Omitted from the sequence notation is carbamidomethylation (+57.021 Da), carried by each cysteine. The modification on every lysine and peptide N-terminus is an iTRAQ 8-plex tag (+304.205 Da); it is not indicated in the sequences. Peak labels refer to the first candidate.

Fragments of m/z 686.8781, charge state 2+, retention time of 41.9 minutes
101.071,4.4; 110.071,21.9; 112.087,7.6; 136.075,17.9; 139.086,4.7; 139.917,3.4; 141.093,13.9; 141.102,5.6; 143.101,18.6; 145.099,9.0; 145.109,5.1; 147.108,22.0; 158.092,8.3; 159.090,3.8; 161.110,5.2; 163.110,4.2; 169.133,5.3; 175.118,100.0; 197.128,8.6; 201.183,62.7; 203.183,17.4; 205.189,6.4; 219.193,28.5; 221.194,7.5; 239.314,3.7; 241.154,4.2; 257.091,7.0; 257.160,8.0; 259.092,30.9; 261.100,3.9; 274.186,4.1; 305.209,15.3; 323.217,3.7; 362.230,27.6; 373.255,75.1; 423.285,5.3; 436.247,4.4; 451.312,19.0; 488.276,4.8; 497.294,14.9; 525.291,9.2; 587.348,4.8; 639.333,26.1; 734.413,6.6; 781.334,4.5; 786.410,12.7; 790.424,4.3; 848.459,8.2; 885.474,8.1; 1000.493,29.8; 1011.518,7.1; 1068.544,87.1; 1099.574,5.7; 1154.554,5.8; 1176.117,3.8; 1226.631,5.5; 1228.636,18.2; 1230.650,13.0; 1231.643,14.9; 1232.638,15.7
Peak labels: 175.118 = y1 | 274.186 = y2 | 373.255 = y3 | 488.276 = y4 | 587.348 = y5 | 734.413 = y6 | 848.459 = y7 | 1011.518 = y8 | 362.230 = b1 | 525.291 = b2 | 639.333 = b3 | 786.410 = b4 | 885.474 = b5 | 1000.493 = b6 | 1099.574 = b7 | 158.092 = y1-NH3 | 257.160 = y2-NH3 | 497.294 = a2 | 112.087 = imm R-NH3 | 136.075 = imm Y | 305.209 = whole tag
Rank 1: GYNFVDVVR
Match confidence: confident, 99%
Mods: only the fixed ones
Theoretical neutral mass: 1371.7454 Da
Error: -2.7 ppm
Explained intensity: 44%
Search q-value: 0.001
Neutral mass: 1371.742 Da
Residues the ladder does not order: none

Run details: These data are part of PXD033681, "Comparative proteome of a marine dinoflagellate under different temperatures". The sample derives from Prorocentrum donghaiense. Recorded for this sample: material: cells; medium: K medium in filtered seawater (30 psu); itraq mix: 19, 22, 25 and 28 °C, two biological replicates each. Proteins were proteolysed with trypsin. Instrument: Q Exactive; fragmentation: HCD.